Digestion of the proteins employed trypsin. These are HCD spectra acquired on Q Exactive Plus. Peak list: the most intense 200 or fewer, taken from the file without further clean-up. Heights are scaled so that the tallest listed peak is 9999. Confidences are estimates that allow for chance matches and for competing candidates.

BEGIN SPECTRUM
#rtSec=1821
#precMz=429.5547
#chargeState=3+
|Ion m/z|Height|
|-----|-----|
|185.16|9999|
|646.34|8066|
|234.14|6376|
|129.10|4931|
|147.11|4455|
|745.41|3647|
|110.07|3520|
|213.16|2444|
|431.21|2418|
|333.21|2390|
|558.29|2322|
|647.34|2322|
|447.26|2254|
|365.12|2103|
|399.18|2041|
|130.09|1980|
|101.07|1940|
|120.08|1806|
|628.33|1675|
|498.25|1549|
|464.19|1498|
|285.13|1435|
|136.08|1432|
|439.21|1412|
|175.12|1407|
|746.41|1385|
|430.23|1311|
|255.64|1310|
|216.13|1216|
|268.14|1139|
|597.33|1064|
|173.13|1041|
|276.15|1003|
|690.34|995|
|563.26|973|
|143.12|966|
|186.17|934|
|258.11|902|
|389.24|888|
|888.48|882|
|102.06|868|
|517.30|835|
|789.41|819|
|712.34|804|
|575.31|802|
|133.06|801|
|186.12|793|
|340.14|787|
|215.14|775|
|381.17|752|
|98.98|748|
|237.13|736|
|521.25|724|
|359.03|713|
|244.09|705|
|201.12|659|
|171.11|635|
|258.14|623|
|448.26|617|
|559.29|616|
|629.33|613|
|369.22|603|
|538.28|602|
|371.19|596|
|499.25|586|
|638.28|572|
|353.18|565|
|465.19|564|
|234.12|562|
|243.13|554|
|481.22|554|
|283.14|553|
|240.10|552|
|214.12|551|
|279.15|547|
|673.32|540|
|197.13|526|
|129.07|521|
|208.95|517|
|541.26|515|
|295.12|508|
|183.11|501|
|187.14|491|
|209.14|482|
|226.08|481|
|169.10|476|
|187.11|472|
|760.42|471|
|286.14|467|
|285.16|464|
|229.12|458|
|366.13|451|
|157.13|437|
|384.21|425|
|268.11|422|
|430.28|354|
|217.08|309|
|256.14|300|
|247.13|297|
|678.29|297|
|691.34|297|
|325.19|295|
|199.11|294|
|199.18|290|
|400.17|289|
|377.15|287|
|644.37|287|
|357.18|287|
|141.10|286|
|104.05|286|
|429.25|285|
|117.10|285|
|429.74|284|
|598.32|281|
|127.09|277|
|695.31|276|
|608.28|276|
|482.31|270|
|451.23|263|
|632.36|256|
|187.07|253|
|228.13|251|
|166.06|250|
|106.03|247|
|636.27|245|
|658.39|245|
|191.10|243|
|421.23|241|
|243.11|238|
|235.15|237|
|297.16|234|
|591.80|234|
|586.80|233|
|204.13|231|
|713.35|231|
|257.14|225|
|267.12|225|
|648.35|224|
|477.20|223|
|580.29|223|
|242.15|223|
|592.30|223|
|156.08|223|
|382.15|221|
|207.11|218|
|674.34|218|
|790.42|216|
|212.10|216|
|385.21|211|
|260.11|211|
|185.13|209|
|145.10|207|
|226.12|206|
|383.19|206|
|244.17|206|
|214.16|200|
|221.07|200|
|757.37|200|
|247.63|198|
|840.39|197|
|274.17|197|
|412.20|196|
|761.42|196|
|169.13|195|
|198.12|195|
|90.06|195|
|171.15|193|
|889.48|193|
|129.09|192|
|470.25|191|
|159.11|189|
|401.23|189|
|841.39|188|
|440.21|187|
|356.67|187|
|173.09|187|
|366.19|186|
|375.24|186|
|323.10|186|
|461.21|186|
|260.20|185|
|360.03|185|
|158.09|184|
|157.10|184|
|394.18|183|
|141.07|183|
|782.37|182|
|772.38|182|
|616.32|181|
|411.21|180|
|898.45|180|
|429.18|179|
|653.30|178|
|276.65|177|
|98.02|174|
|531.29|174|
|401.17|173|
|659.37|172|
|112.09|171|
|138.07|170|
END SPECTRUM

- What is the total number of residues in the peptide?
  Residue count: 11.

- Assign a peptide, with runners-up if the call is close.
  NFHVVDQNVSK, almost certain, 99%

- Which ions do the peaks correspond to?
  101.07 immonium Q, 110.07 immonium H, 120.08 immonium F, 129.10 y1-H2O, 130.09 y1-NH3, 147.11 y1, 216.13 y2-H2O, 234.12 a2, 234.14 y2, 235.15 y2 isotope, 279.15 y5-H2O^2+, 333.21 y3, 356.67 b6^2+, 381.17 b3-H2O, 382.15 b3-NH3, 384.21 int. FHV, 385.21 int. FHV isotope, 399.18 b3, 447.26 y4, 448.26 y4 isotope, 451.23 int. HVVD, 470.25 a4, 481.22 b4-NH3, 498.25 b4, 499.25 b4 isotope, 558.29 y5-NH3, 559.29 y5-NH3 isotope, 575.31 y5, 580.29 b5-NH3, 586.80 y10^2+, 673.32 y6-NH3, 690.34 y6, 691.34 y6 isotope, 695.31 b6-NH3, 712.34 b6, 772.38 y7-NH3, 789.41 y7, 790.42 y7 isotope, 840.39 b7, 841.39 b7 isotope, 888.48 y8, 889.48 y8 isotope
Further peaks fit a co-eluting peptide: LVEQLEK, charge 2, m/z 429.75; its peaks: 213.16 b2, 276.15 y2, 389.24 y3, 517.30 y4, 646.34 y5, 745.41 y6